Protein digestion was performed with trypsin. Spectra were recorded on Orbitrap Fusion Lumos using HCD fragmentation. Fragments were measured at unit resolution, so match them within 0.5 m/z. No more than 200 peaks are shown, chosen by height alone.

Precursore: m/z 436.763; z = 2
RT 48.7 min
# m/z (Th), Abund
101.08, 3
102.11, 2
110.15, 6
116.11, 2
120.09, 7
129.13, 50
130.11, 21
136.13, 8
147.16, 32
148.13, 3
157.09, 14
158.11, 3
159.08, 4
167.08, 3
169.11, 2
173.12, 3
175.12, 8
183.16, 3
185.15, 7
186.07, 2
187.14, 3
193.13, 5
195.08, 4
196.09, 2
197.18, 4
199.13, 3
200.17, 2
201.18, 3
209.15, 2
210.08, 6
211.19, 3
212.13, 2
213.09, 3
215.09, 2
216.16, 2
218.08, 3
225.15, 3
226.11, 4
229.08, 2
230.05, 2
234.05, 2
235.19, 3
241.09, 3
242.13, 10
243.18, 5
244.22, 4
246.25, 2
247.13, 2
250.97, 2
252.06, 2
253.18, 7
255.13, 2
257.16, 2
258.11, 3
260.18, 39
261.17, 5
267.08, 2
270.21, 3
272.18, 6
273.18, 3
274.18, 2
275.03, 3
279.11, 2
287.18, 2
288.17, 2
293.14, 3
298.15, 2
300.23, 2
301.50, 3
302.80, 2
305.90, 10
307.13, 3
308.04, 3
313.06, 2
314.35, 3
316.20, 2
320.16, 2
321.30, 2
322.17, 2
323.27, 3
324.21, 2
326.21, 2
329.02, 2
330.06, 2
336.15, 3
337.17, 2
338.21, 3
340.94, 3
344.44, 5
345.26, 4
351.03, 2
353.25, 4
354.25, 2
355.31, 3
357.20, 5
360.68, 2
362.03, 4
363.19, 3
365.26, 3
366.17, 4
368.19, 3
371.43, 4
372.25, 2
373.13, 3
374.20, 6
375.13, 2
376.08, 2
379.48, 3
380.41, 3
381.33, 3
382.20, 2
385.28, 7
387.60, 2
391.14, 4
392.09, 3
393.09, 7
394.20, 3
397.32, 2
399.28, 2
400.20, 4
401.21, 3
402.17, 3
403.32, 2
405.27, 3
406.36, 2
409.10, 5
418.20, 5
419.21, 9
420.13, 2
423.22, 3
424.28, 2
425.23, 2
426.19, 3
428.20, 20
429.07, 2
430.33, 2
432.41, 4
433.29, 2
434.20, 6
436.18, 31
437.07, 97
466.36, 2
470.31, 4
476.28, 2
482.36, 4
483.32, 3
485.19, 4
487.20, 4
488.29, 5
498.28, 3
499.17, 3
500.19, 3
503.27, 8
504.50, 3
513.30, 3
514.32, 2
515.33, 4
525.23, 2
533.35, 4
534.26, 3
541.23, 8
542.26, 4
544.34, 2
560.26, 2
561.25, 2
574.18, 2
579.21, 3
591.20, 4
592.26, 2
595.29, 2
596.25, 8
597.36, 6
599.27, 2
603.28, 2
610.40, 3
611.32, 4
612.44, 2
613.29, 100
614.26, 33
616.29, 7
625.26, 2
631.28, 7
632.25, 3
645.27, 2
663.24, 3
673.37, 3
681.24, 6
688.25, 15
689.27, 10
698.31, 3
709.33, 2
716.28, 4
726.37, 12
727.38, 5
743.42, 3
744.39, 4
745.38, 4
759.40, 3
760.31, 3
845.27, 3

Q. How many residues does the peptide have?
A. The peptide is 7 residues long.

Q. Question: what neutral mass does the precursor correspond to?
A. 871.511 Da, i.e. (m/z − 1.00728) × 2.

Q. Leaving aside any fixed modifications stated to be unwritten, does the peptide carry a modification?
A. No modification to report.

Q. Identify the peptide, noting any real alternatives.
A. KLQENLK - very strong, 99%

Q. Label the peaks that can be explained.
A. 613.29 (b5); 129.13 (y1-18); 260.18 (y2); 614.26 (b5 13C); 147.16 (y1); 726.37 (b6); 242.13 (b2); 596.25 (b5-17); 503.27 (y4); 631.28 (y5); 374.20 (y3); 744.39 (y6); 632.25 (y5 13C); 225.15 (b2-17); 101.08 (a1); 595.29 (b5-18); 375.13 (y3 13C)

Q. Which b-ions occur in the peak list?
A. b2, b5 and b6.